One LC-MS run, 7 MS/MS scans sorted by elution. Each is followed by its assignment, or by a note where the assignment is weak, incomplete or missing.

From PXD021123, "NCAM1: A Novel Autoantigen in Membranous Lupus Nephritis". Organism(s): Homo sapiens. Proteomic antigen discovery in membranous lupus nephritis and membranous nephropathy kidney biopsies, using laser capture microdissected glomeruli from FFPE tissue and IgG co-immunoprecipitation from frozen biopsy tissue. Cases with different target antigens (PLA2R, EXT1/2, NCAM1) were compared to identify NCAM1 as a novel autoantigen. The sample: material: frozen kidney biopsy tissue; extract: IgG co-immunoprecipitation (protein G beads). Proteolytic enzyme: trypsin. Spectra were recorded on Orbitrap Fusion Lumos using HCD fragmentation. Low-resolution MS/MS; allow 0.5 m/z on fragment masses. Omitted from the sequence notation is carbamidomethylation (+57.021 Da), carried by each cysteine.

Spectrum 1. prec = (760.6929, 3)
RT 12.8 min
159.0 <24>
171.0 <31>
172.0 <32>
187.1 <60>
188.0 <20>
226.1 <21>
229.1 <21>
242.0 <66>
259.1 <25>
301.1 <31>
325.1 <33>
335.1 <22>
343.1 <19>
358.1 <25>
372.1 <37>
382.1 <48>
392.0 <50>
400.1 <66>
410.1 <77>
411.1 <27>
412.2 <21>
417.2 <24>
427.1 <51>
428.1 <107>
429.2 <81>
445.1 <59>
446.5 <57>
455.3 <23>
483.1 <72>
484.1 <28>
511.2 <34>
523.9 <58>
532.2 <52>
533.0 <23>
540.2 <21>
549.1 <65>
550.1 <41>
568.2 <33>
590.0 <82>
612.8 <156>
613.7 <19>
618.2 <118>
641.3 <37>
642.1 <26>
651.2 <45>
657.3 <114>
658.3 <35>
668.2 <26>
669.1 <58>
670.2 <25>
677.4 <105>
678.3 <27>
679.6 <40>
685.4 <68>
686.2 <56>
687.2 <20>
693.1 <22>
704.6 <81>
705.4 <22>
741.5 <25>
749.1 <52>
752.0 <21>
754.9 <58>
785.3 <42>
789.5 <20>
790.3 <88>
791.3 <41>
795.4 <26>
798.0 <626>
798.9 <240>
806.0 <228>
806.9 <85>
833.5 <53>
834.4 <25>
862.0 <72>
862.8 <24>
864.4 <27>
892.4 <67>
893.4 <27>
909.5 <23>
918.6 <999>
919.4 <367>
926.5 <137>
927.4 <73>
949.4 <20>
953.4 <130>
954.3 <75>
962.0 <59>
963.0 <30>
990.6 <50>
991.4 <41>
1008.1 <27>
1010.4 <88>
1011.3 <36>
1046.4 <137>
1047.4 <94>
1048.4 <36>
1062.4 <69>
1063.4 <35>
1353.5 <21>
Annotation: 372.1: y4; 795.4: y9; 892.4: y10; 949.4: y11; 1046.4: y12; 1353.5: y15; 677.4: y15²⁺; 798.0: y18²⁺; 833.5: y19²⁺; 862.0: y20²⁺; 918.6: y21²⁺; 612.8: y21³⁺; 962.0: y22²⁺; 990.6: y23²⁺; 301.1: b3; 358.1: b4; 445.1: b5; 618.2: b14²⁺; 926.5: b21²⁺; 427.1: b5-H2O; 428.1: b5-NH3; 657.3: b15-H2O²⁺; 159.0: a2; 953.4: y22-NH3²⁺ or y22-H2O²⁺; 893.4: y10 13C
Candidate: GENGSP(+15.99)GAP(+15.99)GAP(+15.99)GHPGPP(+15.99)GPVGPAGK - low; else GENGSP(+15.99)GAP(+15.99)GAP(+15.99)GHPGPPGP(+15.99)VGPAGK - very low; else GENGSP(+15.99)GAP(+15.99)GAPGHP(+15.99)GPP(+15.99)GPVGPAGK - very low
The fragments leave the site open.

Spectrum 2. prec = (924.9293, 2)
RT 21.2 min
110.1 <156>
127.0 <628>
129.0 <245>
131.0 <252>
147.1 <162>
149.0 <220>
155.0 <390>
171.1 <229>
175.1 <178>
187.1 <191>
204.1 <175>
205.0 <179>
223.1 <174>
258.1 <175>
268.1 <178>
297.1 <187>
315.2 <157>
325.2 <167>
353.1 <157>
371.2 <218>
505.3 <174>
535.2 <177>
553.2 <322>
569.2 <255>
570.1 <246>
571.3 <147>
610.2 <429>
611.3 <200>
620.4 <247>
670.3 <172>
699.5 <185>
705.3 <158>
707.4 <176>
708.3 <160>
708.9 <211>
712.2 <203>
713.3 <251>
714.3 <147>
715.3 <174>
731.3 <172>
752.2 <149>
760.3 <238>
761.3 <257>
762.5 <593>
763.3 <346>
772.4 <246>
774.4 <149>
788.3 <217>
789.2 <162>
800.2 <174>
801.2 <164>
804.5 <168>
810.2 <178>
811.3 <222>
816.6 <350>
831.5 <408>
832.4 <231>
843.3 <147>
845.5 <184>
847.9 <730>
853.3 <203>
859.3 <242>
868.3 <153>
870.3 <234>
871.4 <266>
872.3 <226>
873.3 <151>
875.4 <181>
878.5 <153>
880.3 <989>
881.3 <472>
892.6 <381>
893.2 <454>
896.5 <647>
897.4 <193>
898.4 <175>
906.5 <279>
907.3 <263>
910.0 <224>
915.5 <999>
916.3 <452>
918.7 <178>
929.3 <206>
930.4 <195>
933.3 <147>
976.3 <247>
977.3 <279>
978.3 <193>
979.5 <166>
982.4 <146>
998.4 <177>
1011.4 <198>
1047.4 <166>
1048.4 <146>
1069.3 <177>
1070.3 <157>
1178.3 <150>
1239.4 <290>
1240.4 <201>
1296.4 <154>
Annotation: 175.1: y1; 505.3: y5; 715.3: y7; 772.4: y8; 843.3: y9; 1239.4: y13; 620.4: y13²⁺; 847.9: y18²⁺; 896.5: y19²⁺; 155.0: b2; 268.1: b3; 325.2: b4; 553.2: b6; 610.2: b7; 893.2: b10; 535.2: b6-H2O; 705.3: b8-H2O; 875.4: b10-H2O; 127.0: a2; 297.1: a4; 915.5: prec-H2O²⁺; 611.3: b7 13C; 1240.4: y13 13C
Candidate: GPP(+15.99)GPMGP(+15.99)P(+15.99)GLAGPP(+15.99)GESGR - very low; else GPP(+15.99)GPMGPP(+15.99)GLAGP(+15.99)P(+15.99)GESGR - very low
The fragments leave the site open.

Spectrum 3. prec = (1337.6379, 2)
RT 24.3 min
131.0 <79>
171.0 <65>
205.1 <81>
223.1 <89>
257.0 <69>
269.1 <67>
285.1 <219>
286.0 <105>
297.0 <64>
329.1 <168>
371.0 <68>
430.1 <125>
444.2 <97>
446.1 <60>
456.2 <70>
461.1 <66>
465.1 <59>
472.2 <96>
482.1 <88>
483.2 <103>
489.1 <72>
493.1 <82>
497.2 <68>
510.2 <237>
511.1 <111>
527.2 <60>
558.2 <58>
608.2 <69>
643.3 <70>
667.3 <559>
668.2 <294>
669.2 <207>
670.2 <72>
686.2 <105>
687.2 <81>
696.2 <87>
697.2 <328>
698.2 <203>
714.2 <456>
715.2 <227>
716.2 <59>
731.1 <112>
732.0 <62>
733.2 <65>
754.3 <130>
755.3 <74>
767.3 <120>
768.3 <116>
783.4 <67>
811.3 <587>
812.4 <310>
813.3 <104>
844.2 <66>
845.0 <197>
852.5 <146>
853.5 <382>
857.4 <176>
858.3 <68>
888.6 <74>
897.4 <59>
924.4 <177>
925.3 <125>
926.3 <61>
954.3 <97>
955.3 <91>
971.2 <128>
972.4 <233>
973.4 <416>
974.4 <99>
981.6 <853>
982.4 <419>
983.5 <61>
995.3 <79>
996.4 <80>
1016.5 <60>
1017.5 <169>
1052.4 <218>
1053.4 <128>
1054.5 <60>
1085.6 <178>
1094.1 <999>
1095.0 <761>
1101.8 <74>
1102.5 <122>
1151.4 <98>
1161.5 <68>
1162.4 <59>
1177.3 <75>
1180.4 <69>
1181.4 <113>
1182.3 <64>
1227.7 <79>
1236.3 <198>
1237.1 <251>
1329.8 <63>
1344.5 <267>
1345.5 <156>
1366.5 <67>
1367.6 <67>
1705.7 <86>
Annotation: 329.1: y3; 497.2: y5; 667.3: y7; 754.3: y8; 811.3: y9; 924.4: y10; 995.3: y11; 1052.4: y12; 767.3: y17²⁺; 852.5: y19²⁺; 1016.5: y23²⁺; 205.1: b2; 489.1: b5; 643.3: b7; 714.2: b8; 971.2: b11; 1366.5: b16; 472.2: b5-NH3; 696.2: b8-H2O; 697.2: b8-NH3; 954.3: b11-NH3; 461.1: a5; 558.2: a6; 686.2: a8; 668.2: y7 13C; 715.2: b8 13C; 755.3: y8 13C; 812.4: y9 13C; 925.3: y10 13C; 1053.4: y12 13C; 1367.6: b16 13C
Candidate: GFP(+15.99)GNPGAP(+15.99)GSP(+15.99)GPAGQQGAIGSP(+15.99)GPAGPR - low; else GFPGNP(+15.99)GAP(+15.99)GSP(+15.99)GPAGQQGAIGSP(+15.99)GPAGPR - very low
The fragments leave the site open.

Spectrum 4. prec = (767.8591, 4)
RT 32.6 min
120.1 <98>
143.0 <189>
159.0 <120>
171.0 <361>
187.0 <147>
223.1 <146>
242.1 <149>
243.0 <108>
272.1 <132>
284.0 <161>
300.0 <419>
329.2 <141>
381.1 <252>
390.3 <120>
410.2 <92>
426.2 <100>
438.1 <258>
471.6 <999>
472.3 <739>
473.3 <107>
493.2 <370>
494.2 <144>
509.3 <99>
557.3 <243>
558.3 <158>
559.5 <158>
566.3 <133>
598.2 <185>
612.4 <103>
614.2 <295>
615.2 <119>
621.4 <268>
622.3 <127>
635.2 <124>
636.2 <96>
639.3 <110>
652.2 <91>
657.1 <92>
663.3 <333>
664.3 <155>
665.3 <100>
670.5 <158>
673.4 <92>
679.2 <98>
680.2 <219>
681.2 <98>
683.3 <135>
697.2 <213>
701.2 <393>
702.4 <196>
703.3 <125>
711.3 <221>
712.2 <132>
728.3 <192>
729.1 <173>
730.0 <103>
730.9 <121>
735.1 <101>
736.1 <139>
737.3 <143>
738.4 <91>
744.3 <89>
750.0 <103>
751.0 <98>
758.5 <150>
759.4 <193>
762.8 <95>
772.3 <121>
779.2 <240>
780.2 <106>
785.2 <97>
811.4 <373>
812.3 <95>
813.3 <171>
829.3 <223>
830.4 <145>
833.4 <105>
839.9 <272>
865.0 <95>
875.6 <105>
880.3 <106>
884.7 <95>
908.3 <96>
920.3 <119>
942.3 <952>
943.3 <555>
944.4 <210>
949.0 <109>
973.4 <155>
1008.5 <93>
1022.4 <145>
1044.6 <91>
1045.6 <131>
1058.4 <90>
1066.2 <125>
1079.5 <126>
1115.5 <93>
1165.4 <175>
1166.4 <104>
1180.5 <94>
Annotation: 272.1: y2; 329.2: y3; 557.3: y5; 614.2: y6; 701.2: y7; 772.3: y8; 829.3: y9; 942.3: y10; 471.6: y10²⁺; 762.8: y16²⁺; 811.4: y17²⁺; 839.9: y18²⁺; 171.0: b2; 284.0: b3; 438.1: b5; 663.3: b8; 833.4: b10; 1058.4: b12; 1115.5: b13; 143.0: a2; 120.1: imm(F); 615.2: y6 13C; 664.3: b8 13C; 702.4: y7 13C; 830.4: y9 13C; 943.3: y10 13C
Candidate: GLP(+15.99)GPPGAP(+15.99)GPQGFQGPPGEP(+15.99)GEP(+15.99)GASGPMGPR - low; else GLP(+15.99)GPP(+15.99)GAPGPQGFQGPPGEP(+15.99)GEP(+15.99)GASGPMGPR - very low
The fragments leave the site open.

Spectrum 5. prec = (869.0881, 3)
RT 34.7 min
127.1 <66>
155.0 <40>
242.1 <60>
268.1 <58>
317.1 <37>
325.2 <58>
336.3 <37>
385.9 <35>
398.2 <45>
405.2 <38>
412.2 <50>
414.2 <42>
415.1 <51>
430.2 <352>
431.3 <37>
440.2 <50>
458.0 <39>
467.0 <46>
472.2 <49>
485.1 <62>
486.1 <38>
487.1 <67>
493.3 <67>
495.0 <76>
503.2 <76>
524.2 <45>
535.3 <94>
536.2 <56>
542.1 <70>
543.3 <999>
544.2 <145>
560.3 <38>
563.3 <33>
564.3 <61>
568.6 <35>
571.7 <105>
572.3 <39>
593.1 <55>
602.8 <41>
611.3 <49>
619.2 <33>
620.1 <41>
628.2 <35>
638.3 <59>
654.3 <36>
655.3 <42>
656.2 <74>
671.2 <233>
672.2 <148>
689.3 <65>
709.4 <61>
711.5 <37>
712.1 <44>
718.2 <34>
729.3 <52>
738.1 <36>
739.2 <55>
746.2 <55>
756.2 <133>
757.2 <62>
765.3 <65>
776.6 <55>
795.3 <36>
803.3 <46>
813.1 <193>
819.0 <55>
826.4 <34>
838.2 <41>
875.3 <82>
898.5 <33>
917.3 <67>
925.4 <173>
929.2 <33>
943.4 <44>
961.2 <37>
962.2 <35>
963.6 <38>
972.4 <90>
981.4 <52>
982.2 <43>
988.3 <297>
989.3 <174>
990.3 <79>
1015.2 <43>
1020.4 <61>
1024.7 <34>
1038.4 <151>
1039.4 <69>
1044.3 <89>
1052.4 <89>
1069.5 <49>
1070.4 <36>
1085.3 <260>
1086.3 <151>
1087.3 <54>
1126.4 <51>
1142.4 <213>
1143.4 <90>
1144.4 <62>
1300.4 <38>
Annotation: 430.2: y4; 671.2: y7; 875.3: y9; 988.3: y10; 1085.3: y11; 543.3: y11²⁺; 1142.4: y12; 571.7: y12²⁺; 1300.4: y14; 813.1: y18²⁺; 925.4: y21²⁺; 1052.4: y24²⁺; 503.2: b6; 756.2: b9; 981.4: b12; 1038.4: b13; 485.1: b6-H2O; 542.1: b7-H2O; 431.3: y4 13C; 757.2: b9 13C; 989.3: y10 13C; 1039.4: b13 13C; 1086.3: y11 13C; 1143.4: y12 13C
Candidate: GSDGSVGPVGPAGPIGSAGPP(+15.99)GFP(+15.99)GAP(+15.99)GP(+15.99)K - low

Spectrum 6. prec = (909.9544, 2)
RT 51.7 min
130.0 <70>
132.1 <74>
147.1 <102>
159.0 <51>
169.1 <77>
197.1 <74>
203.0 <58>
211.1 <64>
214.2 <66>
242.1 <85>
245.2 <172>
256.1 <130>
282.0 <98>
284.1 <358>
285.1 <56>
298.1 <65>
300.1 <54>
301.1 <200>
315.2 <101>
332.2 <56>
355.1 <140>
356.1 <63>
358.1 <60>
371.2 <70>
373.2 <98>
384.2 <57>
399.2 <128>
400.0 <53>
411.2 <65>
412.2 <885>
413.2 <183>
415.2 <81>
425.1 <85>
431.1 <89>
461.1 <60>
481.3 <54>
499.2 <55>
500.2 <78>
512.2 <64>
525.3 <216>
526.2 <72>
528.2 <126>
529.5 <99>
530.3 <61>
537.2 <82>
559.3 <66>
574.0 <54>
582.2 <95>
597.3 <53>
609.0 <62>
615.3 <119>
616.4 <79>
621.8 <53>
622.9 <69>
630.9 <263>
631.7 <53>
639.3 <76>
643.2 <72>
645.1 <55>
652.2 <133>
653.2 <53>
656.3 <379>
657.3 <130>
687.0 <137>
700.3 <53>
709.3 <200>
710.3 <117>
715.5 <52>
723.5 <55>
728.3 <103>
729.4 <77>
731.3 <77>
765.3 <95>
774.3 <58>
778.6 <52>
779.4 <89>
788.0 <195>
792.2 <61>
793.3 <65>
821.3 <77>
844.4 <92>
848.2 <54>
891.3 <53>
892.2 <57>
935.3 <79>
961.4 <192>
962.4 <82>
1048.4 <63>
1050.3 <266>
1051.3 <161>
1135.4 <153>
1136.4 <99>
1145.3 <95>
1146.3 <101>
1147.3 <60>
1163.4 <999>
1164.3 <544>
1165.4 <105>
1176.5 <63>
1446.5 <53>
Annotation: 132.1: y1; 245.2: y2; 373.2: y3; 559.3: y4; 656.3: y5; 1135.4: y9; 203.0: b2; 300.1: b3; 399.2: b4; 512.2: b5; 821.3: b8; 935.3: b9; 1050.3: b10; 1163.4: b11; 582.2: b11²⁺; 630.9: b12²⁺; 1446.5: b13; 788.0: b14²⁺; 844.4: b15²⁺; 355.1: y3-H2O; 639.3: y5-NH3; 282.0: b3-H2O; 1145.3: b11-H2O; 1146.3: b11-NH3; 371.2: a4; 793.3: a8; 159.0: imm(W); 657.3: y5 13C; 1051.3: b10 13C; 1136.4: y9 13C; 1147.3: b11-NH3 13C; 1164.3: b11 13C
Candidate: DSPVIDGHNDLPWQLL - very high
Mods: none
Chemical formula: C82H123N21O26
Stretches of unproven order: D1-S2, D6-G7

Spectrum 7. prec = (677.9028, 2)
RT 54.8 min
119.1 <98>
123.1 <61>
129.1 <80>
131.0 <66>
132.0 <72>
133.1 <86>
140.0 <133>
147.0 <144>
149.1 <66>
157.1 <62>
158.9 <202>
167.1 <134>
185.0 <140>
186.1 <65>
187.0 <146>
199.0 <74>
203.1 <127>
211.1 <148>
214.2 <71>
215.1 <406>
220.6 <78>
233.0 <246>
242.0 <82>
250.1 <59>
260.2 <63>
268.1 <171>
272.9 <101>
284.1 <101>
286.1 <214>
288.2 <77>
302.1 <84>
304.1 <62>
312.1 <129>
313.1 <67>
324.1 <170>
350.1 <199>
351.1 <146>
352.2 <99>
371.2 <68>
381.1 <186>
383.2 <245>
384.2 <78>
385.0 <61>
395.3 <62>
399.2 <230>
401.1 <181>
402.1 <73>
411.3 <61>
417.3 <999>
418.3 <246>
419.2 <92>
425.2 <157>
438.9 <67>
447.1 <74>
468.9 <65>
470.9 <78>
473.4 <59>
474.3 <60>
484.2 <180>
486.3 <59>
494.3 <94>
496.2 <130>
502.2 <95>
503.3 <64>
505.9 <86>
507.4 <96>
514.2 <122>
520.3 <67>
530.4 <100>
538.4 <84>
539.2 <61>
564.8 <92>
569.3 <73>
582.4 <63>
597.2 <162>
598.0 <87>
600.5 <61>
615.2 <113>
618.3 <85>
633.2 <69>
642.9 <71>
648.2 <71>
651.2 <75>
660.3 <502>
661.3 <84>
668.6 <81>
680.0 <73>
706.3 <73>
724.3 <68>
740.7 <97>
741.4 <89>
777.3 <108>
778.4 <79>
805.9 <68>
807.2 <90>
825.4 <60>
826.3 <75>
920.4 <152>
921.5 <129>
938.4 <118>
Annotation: 132.0: y1; 233.0: y2; 417.3: y4; 530.4: y5; 215.1: b2; 401.1: b3; 514.2: b4; 615.2: b5; 825.4: b7; 938.4: b8; 302.1: y3-H2O; 383.2: b3-H2O; 496.2: b4-H2O; 597.2: b5-H2O; 920.4: b8-H2O; 187.0: a2; 486.3: a4; 158.9: imm(W); 384.2: b3-H2O 13C; 418.3: y4 13C
Candidate: LTWLTPLIPSTL - very high
Mods: none
Chemical formula: C66H107N13O17
Stretches of unproven order: L1-T2, P6-L7, P9-S10